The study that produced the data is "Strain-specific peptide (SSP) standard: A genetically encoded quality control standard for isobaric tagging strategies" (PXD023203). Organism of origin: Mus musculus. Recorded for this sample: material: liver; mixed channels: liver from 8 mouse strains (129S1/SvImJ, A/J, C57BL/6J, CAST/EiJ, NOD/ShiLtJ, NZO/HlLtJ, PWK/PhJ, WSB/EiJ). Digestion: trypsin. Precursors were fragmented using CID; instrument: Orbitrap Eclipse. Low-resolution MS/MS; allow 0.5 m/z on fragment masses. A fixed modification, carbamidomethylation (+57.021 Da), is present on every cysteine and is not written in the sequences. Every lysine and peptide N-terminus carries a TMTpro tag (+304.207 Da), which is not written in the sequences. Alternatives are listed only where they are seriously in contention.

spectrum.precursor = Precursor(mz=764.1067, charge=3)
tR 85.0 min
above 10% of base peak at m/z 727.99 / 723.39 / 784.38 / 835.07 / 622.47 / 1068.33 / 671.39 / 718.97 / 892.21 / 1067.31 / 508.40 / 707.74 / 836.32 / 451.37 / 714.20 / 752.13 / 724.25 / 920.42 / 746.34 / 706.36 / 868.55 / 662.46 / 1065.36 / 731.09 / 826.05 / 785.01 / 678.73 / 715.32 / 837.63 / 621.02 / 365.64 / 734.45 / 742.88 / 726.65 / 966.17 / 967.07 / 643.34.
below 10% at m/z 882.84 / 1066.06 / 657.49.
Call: GRPDLYSFTLITNGK
Est. probability: 99%
Modified residues: only the fixed ones
Intensity explained: 57%
Cleavages seen: 7 of 14
Matched peaks:
451.37,y1+ +K
508.40,y2+ +G
622.47,y3+ +N
723.39,y4+ +T
621.02,b8++
671.39,b9++ +T
727.99,b10++ +L
784.38,b11++ +I
835.07,b12++ +T
892.21,b13++ +N
920.42,b14++ +G
662.46,b9-H2O++
718.97,b10-H2O++
826.05,b12-H2O++
724.25,y4+ 13C